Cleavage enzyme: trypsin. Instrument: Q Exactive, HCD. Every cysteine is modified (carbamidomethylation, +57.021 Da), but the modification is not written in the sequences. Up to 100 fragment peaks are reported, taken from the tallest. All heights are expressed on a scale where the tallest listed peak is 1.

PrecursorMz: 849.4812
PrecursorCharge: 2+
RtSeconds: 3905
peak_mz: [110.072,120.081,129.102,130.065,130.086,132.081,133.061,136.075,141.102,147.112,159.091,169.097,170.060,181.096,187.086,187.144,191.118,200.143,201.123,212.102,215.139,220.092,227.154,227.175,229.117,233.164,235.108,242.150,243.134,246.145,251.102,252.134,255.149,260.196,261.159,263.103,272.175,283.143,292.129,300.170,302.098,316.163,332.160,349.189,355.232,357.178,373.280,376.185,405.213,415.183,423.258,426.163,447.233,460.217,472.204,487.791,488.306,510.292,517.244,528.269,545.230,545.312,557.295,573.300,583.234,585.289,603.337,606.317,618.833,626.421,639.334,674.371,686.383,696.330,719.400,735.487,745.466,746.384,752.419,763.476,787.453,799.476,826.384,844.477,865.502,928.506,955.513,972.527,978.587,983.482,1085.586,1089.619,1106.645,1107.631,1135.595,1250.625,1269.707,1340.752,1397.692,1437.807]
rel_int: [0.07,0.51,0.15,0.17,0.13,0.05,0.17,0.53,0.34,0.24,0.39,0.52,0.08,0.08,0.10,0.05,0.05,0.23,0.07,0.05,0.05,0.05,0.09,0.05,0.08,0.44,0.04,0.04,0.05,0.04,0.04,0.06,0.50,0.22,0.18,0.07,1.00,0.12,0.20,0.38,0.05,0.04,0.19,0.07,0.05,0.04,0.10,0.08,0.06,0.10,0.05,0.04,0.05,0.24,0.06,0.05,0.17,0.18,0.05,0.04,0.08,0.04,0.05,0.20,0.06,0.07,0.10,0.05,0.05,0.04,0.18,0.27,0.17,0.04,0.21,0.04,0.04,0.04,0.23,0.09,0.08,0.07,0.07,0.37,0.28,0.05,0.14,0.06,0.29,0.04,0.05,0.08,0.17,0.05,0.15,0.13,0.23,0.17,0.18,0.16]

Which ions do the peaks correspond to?
  147.112 y1+
  260.196 y2+
  423.258 y3+
  510.292 y4+
  639.334 y5+
  752.419 y6+
  865.502 y7+
  978.587 y8+
  1106.645 y9+
  1269.707 y10+
  1340.752 y11+
  1437.807 y12+
  719.400 y12++
  261.159 b2+
  129.102 y1-H2O+
  130.086 y1-NH3+
  1089.619 y9-NH3+
  545.312 y9-NH3++
  233.164 a2+
  316.163 FPA internal
  332.160 PAY internal
  355.232 QLL internal
  405.213 YQL internal
  460.217 PAYQ internal
  573.300 PAYQL internal
  686.383 PAYQLL internal
  120.081 immonium F
  136.075 immonium Y

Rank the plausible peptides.
* IFPAYQLLIESYLK (prob. 99%)

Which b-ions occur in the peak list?
b2.

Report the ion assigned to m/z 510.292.
The signal at m/z 510.292 is annotated y4+: the last 4 residues (SYLK), charge 1+.

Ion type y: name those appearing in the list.
y1, y2, y3, y4, y5, y6, y7, y8, y9, y10, y11 and y12.

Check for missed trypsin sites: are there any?
It has none.